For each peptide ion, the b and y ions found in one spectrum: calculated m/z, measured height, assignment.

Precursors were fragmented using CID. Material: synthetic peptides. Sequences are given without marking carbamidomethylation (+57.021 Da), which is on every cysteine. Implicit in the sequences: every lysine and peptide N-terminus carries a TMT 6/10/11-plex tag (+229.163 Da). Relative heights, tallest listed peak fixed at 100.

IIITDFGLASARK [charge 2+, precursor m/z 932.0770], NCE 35
343.254 23 b1
376.276 14 y1
456.338 31 b2
532.377 2 y2
539.832 30 y8++
569.422 22 b3
597.346 2 y9++
603.414 5 y3
647.869 2 y10++
670.470 10 b4
690.446 10 y4
704.411 4 y11++
744.443 10 b12++
760.954 8 y12++
761.483 13 y5
785.497 98 b5
874.567 6 y6
989.587 7 b7
1078.657 100 y8
1102.671 11 b8
1173.708 9 b9
1193.684 15 y9
1260.740 2 b10
1294.732 37 y10
1331.777 2 b11
1407.816 30 y11
1487.878 11 b12
1520.900 38 y12

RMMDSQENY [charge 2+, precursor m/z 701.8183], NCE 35
296.124 2 y2
382.193 24 b4++
386.271 2 b1
425.167 3 y3
489.739 8 b6++
517.312 2 b2
553.225 2 y4
554.260 42 b7++
611.281 100 b8++
640.257 5 y5
648.352 7 b3
763.379 43 b4
850.411 2 b5
978.470 5 b6
1107.512 7 b7
1221.555 2 b8

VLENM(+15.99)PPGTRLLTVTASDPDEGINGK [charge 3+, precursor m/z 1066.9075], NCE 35
329.239 7 b1
433.297 7 y2
442.323 7 b2
529.788 7 y8++
547.340 14 y3
571.365 14 b3
685.408 21 b4
717.446 36 y5
832.444 21 b5
834.471 14 b13++
846.488 71 y6
884.005 21 b14++
929.496 7 b6
934.529 14 b15++
961.515 7 y7
970.048 21 b16++
1008.052 7 y17++
1013.564 29 b17++
1026.549 7 b7
1058.568 100 y8
1071.077 29 b18++
1135.613 7 y20++
1173.595 7 y9
1177.117 57 b20++
1184.140 21 y21++
1184.618 36 b9
1241.638 21 b21++
1260.627 14 y10
1314.679 14 y23++
1326.691 14 b23++
1331.664 7 y11
1379.200 7 y24++
1383.713 7 b24++
1432.712 7 y12
1435.742 21 y25++

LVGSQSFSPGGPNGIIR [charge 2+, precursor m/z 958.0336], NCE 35
288.203 1 y2
343.254 31 b1
442.323 31 b2
458.309 6 y4
499.344 14 b3
557.804 1 y11++
572.352 1 y5
586.376 15 b4
601.320 1 y12++
669.404 10 y6
714.435 28 b5
726.426 11 y7
783.447 17 y8
786.910 3 y16++
801.467 29 b6
880.500 100 y9
948.535 12 b7
967.532 35 y10
1035.567 80 b8
1114.600 28 y11
1132.620 1 b9
1189.641 10 b10
1201.632 40 y12
1246.663 14 b11
1329.691 14 y13
1343.716 1 b12
1416.723 16 y14
1457.759 7 b13
1473.745 69 y15
1514.780 3 b14
1572.813 56 y16
1627.864 8 b15
1740.948 18 b16

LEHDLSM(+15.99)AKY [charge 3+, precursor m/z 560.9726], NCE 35
305.182 10 b3++
305.692 5 y3++
362.695 90 b4++
379.209 5 y4++
419.237 55 b5++
422.725 15 y5++
462.753 43 b6++
472.297 10 b2
479.267 43 y6++
536.781 43 y7++
539.339 100 y2
571.789 20 b8++
605.310 3 y8++
609.356 18 b3
610.376 55 y3
669.832 18 y9++
724.383 18 b4
750.418 3 b9++
757.412 20 y4
837.467 15 b5
844.444 35 y5
924.499 5 b6
957.528 5 y6

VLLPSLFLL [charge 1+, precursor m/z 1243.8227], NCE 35
442.323 28 b2
555.407 79 b3
652.460 2 b4
689.423 13 y6
739.492 14 b5
802.507 5 y7
852.576 35 b6
915.591 3 y8
999.644 79 b7
1112.728 100 b8

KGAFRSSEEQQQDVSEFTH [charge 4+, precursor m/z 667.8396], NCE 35
257.124 4 y2
404.193 4 y3
431.781 3 b4++
441.259 5 b8+++
484.273 11 b9+++
509.832 1 b5++
526.960 14 b10+++
533.235 9 y4
569.646 28 b11+++
596.864 2 b7++
602.935 7 y15+++
612.332 32 b12+++
620.267 11 y5
650.674 100 b13+++
651.957 5 y16+++
674.294 5 y11++
683.697 29 b14+++
712.708 20 b15+++
719.336 9 y6
725.906 11 b9++
755.722 43 b16+++
782.332 1 y13++
789.936 23 b10++
804.745 26 b17+++
834.363 10 y7
838.427 26 b18+++
853.965 16 b11++
903.898 1 y15++
917.994 7 b12++
962.421 2 y8
975.508 19 b13++
977.432 1 y16++
1025.042 13 b14++
1068.558 2 b15++
1133.079 16 b16++
1206.613 2 b17++

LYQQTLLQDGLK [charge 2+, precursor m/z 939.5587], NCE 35
343.254 11 b1
376.276 27 y1
489.360 4 y2
506.318 11 b2
546.381 100 y3
634.376 14 b3
661.408 19 y4
686.904 1 y10++
762.435 19 b4
789.467 15 y5
863.482 19 b5
902.551 22 y6
976.567 22 b6
1015.635 17 y7
1089.651 25 b7
1116.683 16 y8
1217.709 15 b8
1244.741 9 y9
1332.736 66 b9
1372.800 8 y10
1389.758 6 b10
1502.842 12 b11
1535.863 12 y11

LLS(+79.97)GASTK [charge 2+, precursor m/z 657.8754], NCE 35
343.254 32 b1
376.276 40 y1
430.210 3 y6++
456.338 39 b2
477.323 18 y2
486.752 2 y7++
564.355 54 y3
623.337 5 b3
635.393 18 y4
680.358 2 b4
692.414 100 y5
751.395 20 b5
838.427 3 b6
859.412 19 y6
939.475 6 b7
972.496 9 y7

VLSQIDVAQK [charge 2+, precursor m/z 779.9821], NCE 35
329.239 22 b1
376.276 100 y1
442.323 21 b2
504.334 17 y2
529.355 13 b3
575.371 42 y3
615.866 2 y9++
657.413 26 b4
674.440 66 y4
770.497 51 b5
789.467 21 y5
885.524 63 b6
902.551 24 y6
984.593 67 b7
1030.609 11 y7
1055.630 19 b8
1117.641 28 y8
1183.688 59 b9
1230.725 32 y9

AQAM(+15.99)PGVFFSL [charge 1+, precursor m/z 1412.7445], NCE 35
429.266 21 b2
500.303 42 b3
647.338 100 b4
669.361 1 y6
744.391 2 b5
766.413 54 y7
801.413 13 b6
900.481 90 b7
913.449 8 y8
984.486 6 y9
1047.549 74 b8
1112.544 6 y10
1194.618 96 b9
1281.650 70 b10

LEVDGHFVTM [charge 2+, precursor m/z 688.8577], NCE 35
251.106 2 y2
343.254 2 b1
440.740 59 b6++
472.297 3 b2
497.243 1 y4
514.274 100 b7++
563.808 84 b8++
571.365 3 b3
614.332 33 b9++
743.414 9 b5
880.473 14 b6
1027.541 4 b7
1126.609 2 b8

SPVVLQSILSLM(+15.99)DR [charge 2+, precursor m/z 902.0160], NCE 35
290.146 3 y2
317.202 58 b1
414.255 1 b2
437.181 5 y3
475.752 1 y8++
513.323 35 b3
550.265 8 y4
596.324 2 y10++
612.392 65 b4
637.297 26 y5
725.476 48 b5
743.919 14 y13++
750.381 24 y6
853.534 35 b6
863.466 15 y7
940.567 18 b7
950.498 29 y8
1053.651 24 b8
1078.556 33 y9
1166.735 45 b9
1191.640 43 y10
1253.767 14 b10
1290.709 23 y11
1366.851 5 b11
1389.777 4 y12
1486.830 100 y13
1513.886 3 b12
1628.913 41 b13